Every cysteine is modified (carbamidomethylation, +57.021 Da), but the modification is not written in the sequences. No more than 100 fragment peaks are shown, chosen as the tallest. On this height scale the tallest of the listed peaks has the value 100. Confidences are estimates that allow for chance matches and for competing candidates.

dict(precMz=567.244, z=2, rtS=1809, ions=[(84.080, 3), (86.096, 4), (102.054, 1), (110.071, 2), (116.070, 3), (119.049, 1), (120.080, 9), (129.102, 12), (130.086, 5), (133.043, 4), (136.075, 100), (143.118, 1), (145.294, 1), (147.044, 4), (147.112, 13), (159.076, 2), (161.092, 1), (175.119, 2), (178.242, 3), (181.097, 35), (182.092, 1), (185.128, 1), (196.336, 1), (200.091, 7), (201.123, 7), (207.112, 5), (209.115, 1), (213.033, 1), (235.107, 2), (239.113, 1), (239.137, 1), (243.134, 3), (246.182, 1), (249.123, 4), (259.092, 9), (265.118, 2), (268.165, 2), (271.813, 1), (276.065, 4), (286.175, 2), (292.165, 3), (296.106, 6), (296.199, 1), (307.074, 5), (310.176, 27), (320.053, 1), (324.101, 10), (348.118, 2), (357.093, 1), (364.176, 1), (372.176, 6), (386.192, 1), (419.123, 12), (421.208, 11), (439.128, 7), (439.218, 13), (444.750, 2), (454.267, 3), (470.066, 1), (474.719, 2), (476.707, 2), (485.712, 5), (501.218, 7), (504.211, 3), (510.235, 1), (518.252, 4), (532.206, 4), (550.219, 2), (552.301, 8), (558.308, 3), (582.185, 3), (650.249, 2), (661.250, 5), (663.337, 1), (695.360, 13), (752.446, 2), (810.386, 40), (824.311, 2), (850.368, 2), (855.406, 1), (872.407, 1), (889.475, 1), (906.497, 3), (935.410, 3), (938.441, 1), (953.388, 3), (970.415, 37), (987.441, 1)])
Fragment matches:
147.11	y1 +K
310.18	y2 +Y
439.22	y3 +E
552.30	y4 +I
695.36	y5 +E[+14.0157]
810.39	y6 +D
970.42	y7 +C
485.71	y7²⁺
324.10	b2 +YC
439.13	b3 +D
582.19	b4 +E[+14.0157]
824.31	b6 +IE
129.10	y1-H2O
130.09	y1-NH3
292.17	y2-H2O
421.21	y3-H2O
953.39	y7-NH3
476.71	y7-H2O²⁺
296.11	a2
243.13	internal IE
259.09	internal DE[+14.0157]
276.07	internal CD
372.18	internal DE[+14.0157]I
386.19	internal E[+14.0157]IE
419.12	internal CDE[+14.0157]
501.22	internal DE[+14.0157]IE
532.21	internal CDE[+14.0157]I
84.08	imm(K-NH3)
86.10	imm(L/I)
102.05	imm(E)
133.04	imm(C(cam))
136.08	imm(Y)
Proposed sequence: YCDE[+14.0157]IEYK
Confidence: probable, 90%
Other contenders: none found
Chemical formula: C50H72N10O18S
Monoisotopic mass: 1132.4747 Da
Intensity explained: 70%
Bond coverage: 7 of 7
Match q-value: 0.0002
Measured neutral mass: 1132.473 Da

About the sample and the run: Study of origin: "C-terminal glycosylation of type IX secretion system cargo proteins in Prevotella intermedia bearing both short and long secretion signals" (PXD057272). Sample source (organism): Prevotella intermedia ATCC 25611 = DSM 20706. Experimental condition: strain: ATCC 25611; medium: brain-heart infusion and tryptic soy broth with hemin, vitamin K and cysteine; time: 24 h growth. Proteins were cut into peptides with trypsin. The instrument in this experiment was Orbitrap Fusion Lumos; ions were fragmented by HCD.